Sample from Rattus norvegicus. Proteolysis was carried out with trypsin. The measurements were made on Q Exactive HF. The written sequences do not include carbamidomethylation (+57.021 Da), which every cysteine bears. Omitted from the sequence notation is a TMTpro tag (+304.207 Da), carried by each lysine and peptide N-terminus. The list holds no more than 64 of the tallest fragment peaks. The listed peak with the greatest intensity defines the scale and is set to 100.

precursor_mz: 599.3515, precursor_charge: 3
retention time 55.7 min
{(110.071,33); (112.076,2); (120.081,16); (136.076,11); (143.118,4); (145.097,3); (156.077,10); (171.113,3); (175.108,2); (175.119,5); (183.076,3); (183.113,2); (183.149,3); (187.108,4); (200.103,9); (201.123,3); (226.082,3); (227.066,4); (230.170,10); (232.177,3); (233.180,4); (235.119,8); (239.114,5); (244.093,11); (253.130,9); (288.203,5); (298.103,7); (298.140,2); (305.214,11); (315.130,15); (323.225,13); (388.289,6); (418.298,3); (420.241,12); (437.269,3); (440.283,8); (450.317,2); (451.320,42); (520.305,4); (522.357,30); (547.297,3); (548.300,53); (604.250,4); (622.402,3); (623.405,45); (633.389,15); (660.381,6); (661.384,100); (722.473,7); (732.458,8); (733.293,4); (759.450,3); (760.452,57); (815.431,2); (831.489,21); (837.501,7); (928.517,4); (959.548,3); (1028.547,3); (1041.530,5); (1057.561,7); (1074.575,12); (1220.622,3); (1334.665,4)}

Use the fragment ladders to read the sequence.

Taking the precursor at m/z 599.3515 with its charge of 3+, we get a neutral mass of 1795.033 Da.

Beginning at water plus a proton (19.018), read the y ions from the C-terminus:
y1 451.320: +432.302 = K(+304.21)
y2 522.357: +71.037 = A
y3 623.405: +101.048 = T
y4 722.473: +99.068 = V
y5 837.501: +115.028 = D
From: last y ion; to: whole peptide (MH+); difference: 958.54 = a stretch that the mass alone does not identify

Take a proton (1.007) as the start and read the b series from the N-terminus:
b1 420.241: +419.234 = D with the terminal +304.21
b2 548.300: +128.059 = Q
b3 661.384: +113.084 = L/I
b4 760.452: +99.068 = V
b5 831.489: +71.037 = A
b6 959.548: +128.059 = Q
b7 1074.575: +115.027 = D

The sequence assigned to this spectrum is DQLVAQDVTAK, and its computed mass is 1795.034 Da. The mass differences alone cannot distinguish L from I.

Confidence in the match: 99%
Labelled peaks:
661.384,b3
760.452,b4
548.300,b2
623.405,y3
451.320,y1
522.357,y2
831.489,b5
633.389,a3
315.130,internal AQD
420.241,b1
1074.575,b7
244.093,internal QD
305.214,whole tag
200.103,internal AQ
732.458,a4
837.501,y5
722.473,y4
520.305,a2
143.118,internal VA-CO
171.113,internal VA
959.548,b6
201.123,internal VT
183.113,internal VT-H2O
Probable second peptide in the scan: THNSALEYNIFEGM[Oxidation]ECR, charge 4, m/z 598.53; its peaks: y1 175.119, b5 815.431, b6 928.517, b7 1057.561, b8 1220.622, b9 1334.665